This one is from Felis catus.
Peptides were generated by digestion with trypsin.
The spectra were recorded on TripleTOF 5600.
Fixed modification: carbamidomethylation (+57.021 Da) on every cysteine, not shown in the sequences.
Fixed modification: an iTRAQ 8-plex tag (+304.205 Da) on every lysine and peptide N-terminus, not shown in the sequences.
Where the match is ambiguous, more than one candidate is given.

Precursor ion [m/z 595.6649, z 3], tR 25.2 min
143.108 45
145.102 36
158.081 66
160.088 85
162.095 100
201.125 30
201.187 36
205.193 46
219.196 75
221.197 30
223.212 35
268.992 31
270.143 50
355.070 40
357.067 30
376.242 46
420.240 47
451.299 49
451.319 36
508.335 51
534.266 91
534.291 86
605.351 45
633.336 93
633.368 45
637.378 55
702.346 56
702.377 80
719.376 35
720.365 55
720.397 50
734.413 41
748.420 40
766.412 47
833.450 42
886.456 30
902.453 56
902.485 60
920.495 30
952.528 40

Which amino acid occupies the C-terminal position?
Lysine (K).

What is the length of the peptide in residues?
11 residues.

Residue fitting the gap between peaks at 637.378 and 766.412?
The difference is 129.034, which corresponds to glutamate (E), residue mass 129.043.

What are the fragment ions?
y_1 (451.319); y_2 (508.335); y_3 (637.378); y_4 (766.412); y_6 (952.528); b_1 (420.240); b_2 (534.291); b_4 (720.397); b_6 (920.495); y_4-H2O (748.420); b_4-H2O (702.377); b_6-H2O (902.485); a_3 (605.351)

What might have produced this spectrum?
DNVSISVEEGK
Assignment confidence: 0.99

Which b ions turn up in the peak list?
b1, b2, b4 and b6.

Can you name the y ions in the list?
y1, y2, y3, y4 and y6.

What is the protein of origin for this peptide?
Glutamate--tRNA ligase (EPRS1, A0ABI7W2Q3), residues 26 to 36.

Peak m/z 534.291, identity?
m/z 534.291 is identified as b_2, representing the first 2 residues (DN), charge 1+.